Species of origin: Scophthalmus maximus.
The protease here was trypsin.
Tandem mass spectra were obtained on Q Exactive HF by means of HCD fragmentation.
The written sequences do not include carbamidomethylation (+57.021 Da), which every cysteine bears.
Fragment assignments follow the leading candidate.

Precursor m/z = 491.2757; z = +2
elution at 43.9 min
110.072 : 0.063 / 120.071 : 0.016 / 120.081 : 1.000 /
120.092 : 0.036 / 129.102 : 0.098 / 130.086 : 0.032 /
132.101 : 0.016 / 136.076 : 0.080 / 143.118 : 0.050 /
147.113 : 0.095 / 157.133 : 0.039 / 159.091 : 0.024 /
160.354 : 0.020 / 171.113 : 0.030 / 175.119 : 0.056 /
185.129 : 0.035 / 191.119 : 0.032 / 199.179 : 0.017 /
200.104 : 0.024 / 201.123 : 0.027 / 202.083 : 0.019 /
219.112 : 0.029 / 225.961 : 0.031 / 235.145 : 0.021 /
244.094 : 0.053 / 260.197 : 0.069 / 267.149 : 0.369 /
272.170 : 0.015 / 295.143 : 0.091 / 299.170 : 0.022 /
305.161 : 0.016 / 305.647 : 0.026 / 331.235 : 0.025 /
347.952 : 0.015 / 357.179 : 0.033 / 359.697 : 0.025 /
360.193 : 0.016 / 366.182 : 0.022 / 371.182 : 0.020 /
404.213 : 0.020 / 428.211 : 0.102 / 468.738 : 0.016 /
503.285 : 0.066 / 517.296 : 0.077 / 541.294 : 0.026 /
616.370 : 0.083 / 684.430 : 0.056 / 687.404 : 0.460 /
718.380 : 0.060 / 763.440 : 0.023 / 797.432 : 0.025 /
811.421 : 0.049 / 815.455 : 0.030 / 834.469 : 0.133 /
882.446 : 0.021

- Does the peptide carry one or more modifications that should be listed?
  No modification to report.

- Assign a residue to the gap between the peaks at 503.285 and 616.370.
  The distance between the peaks is 113.085, which fits the residue mass of leucine or isoleucine (L/I), 113.084.

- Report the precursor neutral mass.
  The expression (m/z − 1.00728) × 2 evaluates to 980.537 Da.

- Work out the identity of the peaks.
  immonium F at 120.081, y6 at 687.404, a2 at 267.149, y7 at 834.469, int AINE at 428.211, y1-H2O at 129.102, y1 at 147.113, b2 at 295.143, y5 at 616.370, y2 at 260.197, y4 at 503.285, int NE at 244.094, int AI-CO at 157.133, int AI at 185.129, int INE at 357.179, y1-NH3 at 130.086, int FA-CO at 191.119, int FA at 219.112, int AIN at 299.170, b3 at 366.182

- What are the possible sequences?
  FFAINEIK, 0.99

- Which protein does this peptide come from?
  25-hydroxycholesterol 7-alpha-hydroxylase (LOC118311337, A0A6A4TIA6), residues 446 to 453.